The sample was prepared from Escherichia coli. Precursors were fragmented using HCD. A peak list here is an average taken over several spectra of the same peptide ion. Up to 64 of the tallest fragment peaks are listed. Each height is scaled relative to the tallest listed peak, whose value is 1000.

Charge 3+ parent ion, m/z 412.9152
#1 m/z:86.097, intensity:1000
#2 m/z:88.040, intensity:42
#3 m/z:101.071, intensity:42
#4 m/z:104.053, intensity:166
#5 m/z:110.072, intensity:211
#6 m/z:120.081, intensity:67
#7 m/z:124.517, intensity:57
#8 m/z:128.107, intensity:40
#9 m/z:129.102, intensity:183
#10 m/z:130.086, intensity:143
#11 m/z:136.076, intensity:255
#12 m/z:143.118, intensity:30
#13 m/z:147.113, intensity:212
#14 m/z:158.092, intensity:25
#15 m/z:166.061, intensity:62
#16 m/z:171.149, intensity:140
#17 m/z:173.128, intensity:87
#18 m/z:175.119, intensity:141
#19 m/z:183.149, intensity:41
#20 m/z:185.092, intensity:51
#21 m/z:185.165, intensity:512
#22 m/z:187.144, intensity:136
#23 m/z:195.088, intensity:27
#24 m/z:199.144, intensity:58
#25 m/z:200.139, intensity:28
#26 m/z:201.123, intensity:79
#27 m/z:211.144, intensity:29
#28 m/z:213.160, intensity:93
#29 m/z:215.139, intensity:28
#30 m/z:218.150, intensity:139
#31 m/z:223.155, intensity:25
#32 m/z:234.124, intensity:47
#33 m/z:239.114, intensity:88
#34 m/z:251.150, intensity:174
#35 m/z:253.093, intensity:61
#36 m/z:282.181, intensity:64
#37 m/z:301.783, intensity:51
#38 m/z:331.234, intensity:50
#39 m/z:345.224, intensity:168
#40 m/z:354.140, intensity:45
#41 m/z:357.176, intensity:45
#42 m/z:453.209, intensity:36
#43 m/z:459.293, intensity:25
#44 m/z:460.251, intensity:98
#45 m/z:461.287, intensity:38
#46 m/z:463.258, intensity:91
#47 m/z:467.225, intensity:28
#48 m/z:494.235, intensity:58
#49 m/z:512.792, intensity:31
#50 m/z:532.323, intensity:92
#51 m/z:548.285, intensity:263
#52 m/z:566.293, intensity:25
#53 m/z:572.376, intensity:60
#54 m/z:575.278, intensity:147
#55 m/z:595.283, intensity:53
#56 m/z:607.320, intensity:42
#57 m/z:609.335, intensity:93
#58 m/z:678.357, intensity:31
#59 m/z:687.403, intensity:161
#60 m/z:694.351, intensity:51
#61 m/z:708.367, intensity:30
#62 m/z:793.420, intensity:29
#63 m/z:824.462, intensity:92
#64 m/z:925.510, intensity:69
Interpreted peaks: 147.113 is y1 +K; 218.150 is y2 +A; 331.234 is y3 +L; 459.293 is y4 +Q; 572.376 is y5 +L; 687.403 is y6 +D; 824.462 is y7 +H; 925.510 is y8 +T; 463.258 is y8++; 512.792 is y9++ +V; 213.160 is b2 +LV; 129.102 is y1-H2O; 130.086 is y1-NH3; 200.139 is y2-H2O; 201.123 is y2-NH3; 532.323 is b5-H2O; 185.165 is a2; 171.149 is VV-CO internal; 199.144 is VV internal; 239.114 is TH internal; 253.093 is HD internal; 354.140 is THD internal; 357.176 is DLQ internal; 453.209 is VTHD internal; 467.225 is THDL internal; 494.235 is HDLQ internal; 86.097 is L/I immonium; 88.040 is D immonium; 101.071 is Q immonium; 110.072 is H immonium
Candidate: LVVTHDLQLAK (prob. 99%)
Chemical formula: C56H97N15O16 | Share of listed intensity explained: 59% | Cleavages seen: 9 of 10 | Protein: Lipoprotein-releasing system ATP-binding protein LolD (lolD, P75957) | Taxon: Escherichia coli | Residues whose order the peaks leave open: L1-V2